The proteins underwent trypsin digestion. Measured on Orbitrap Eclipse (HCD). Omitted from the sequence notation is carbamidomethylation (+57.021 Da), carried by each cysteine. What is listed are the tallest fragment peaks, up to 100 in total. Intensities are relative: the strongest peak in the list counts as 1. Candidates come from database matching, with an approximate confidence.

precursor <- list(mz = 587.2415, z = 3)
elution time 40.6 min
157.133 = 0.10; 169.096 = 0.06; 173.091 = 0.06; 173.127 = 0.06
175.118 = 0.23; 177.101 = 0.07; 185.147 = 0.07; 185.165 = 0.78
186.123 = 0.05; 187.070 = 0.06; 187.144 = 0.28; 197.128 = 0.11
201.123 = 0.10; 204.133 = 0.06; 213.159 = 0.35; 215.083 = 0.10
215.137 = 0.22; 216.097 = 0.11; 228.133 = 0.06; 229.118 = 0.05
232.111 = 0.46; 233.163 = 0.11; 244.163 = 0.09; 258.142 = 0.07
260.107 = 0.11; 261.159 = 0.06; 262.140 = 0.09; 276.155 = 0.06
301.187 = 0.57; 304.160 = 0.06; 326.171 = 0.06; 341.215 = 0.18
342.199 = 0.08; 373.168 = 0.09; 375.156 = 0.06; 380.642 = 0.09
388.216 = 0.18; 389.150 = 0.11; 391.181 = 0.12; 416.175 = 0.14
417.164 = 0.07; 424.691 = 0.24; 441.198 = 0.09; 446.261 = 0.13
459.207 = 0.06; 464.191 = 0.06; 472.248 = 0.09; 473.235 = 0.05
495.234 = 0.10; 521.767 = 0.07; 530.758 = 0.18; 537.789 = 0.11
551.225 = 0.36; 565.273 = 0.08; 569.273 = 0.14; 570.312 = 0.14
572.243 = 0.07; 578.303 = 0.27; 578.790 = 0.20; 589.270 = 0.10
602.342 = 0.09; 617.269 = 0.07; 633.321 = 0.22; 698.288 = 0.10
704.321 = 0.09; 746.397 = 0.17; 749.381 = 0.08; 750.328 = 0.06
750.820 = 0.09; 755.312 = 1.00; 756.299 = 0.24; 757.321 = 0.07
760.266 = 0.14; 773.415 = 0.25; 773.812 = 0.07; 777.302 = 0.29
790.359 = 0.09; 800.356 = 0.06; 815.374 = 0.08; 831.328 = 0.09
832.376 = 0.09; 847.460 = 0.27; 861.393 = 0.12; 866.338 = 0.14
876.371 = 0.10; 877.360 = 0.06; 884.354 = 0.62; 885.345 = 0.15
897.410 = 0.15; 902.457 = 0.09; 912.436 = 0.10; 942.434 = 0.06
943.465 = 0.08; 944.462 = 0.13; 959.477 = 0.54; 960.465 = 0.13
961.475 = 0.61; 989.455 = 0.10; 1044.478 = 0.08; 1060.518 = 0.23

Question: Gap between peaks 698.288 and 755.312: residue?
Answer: Observed difference: 57.024. Matching residue: glycine (G). Residue mass: 57.021.

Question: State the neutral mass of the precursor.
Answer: 1758.703 Da, the result of (m/z minus 1.00728) times 3.

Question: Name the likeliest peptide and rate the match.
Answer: CVCKDNVEGFSCER (confidence 99%)

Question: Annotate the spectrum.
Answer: 175.12 y1 | 304.16 y2 | 464.19 y3 | 551.23 y4 | 698.29 y5 | 755.31 y6 | 884.35 y7 | 750.82 y12++ | 800.36 y13++ | 260.11 b2 | 777.30 b6 | 389.15 b6++ | 876.37 b7 | 866.34 y7-H2O | 760.27 b6-NH3 | 380.64 b6-NH3++ | 232.11 a2

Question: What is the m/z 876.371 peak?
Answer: That peak, m/z 876.371, is b7: the first 7 residues (CVCKDNV), charge 1+.

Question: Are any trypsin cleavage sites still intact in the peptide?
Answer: Yes, 1: after K4.